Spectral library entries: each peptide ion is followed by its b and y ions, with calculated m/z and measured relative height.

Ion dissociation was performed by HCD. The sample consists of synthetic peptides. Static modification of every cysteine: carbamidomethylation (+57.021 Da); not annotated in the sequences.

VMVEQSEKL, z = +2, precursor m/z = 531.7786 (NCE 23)
132.1019	3	y1
231.1162	47	b2
260.1969	5	y2
330.1846	8	b3
389.2395	2	y3
416.7242	9	y7^2
459.2272	4	b4
466.2313	5	b8^2
476.2715	6	y4
482.2444	7	y8^2
587.2858	4	b5
604.3301	9	y5
674.3178	1	b6
733.3727	29	y6
803.3604	6	b7
832.4411	100	y7
931.4553	4	b8
963.4816	18	y8

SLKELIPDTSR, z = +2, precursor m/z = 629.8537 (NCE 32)
175.1190	4	y1
201.1234	5	b2
262.1510	1	y2
329.2183	6	b3
363.1987	24	y3
458.2609	26	b4
478.2256	2	y4
529.7957	40	y9^2
571.3450	20	b5
575.2784	100	y5
586.3377	2	y10^2
684.4291	15	b6
688.3624	42	y6
801.4465	57	y7
896.5088	1	b8
930.4891	71	y8
1058.5841	17	y9

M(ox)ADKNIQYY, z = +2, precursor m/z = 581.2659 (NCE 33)
182.0812	100	y1
219.0798	29	b2
334.1067	14	b3
345.1445	89	y2
409.1973	13	b7^2
462.2017	15	b4
473.2031	4	y3
576.2446	51	b5
689.3287	69	b6
817.3873	70	b7
943.4520	5	y7
980.4506	6	b8

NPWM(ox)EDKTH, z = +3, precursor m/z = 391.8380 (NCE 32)
156.0768	100	y1
193.1133	7	y3^2
250.6268	26	y4^2
257.1244	44	y2
385.2194	19	y3
388.6658	39	y6^2
481.7055	10	y7^2
500.2463	27	y4
530.2318	4	y8^2
629.2889	19	y5
776.3243	14	y6